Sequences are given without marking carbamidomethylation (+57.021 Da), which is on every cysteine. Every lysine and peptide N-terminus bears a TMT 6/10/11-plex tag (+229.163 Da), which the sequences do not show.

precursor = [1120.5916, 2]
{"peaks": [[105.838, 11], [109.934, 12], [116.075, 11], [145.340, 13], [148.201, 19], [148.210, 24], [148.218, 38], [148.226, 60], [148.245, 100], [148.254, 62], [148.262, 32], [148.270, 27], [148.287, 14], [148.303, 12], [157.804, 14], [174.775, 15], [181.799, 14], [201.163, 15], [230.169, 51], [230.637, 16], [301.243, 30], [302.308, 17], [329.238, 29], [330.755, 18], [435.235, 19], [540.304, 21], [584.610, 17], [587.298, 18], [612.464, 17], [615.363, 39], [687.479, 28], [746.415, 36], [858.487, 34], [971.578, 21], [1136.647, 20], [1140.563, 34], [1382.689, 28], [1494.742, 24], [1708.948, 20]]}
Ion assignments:
  435.235 y3+
  746.415 y6+
  1140.563 y10+
  1382.689 y12+
  329.238 b1+
  615.363 b4+
  858.487 b7+
  971.578 b8+
  1494.742 b13+
  301.243 a1+
  230.169 tag ion
Ranked matches: {"VTGQSGVIESSGYPTLPYR": "90%"}
Elemental formula: C97[13C]4H159N24[15N]O32; Calculated mass: 2239.1688 Da; Error: -0.0 ppm; Intensity explained: 33%; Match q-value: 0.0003; Species: Felis catus

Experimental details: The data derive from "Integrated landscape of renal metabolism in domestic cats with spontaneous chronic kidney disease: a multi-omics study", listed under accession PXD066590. The sample was prepared from Felis catus. Experimental condition: material: kidney cortex. Digestion of the proteins employed trypsin. The experiment used Orbitrap Fusion Lumos as its mass spectrometer.